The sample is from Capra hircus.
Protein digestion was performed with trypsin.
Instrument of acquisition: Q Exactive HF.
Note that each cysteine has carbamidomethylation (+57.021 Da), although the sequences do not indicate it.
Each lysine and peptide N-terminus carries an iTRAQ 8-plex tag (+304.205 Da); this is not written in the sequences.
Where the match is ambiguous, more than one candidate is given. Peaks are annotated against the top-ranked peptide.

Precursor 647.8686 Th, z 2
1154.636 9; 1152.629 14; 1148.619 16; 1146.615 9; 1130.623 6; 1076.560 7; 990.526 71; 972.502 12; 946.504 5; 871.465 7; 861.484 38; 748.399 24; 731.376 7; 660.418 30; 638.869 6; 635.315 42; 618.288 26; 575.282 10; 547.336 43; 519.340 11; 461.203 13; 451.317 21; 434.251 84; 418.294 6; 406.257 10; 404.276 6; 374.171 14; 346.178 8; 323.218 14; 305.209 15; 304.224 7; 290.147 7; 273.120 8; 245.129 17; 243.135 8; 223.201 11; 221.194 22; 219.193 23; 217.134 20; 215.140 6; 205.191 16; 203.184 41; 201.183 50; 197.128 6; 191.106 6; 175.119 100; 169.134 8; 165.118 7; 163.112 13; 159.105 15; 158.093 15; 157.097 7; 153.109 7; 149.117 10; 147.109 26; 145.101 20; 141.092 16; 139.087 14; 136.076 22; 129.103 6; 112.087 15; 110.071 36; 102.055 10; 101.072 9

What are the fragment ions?
175.119  y1+ +R
290.147  y2+ +D
635.315  y5+ +PFT
748.399  y6+ +L
861.484  y7+ +I
434.251  b1+ +E
547.336  b2+ +I
660.418  b3+ +L
158.093  y1-NH3+
273.120  y2-NH3+
374.171  y3-NH3+
618.288  y5-NH3+
731.376  y6-NH3+
406.257  a1+
519.340  a2+
638.869  parent-H2O++
346.178  int(PFT)
461.203  int(PFTD)
102.055  imm(E)
112.087  imm(R-NH3)

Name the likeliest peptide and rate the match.
#1 EILPFTDR, high, 98%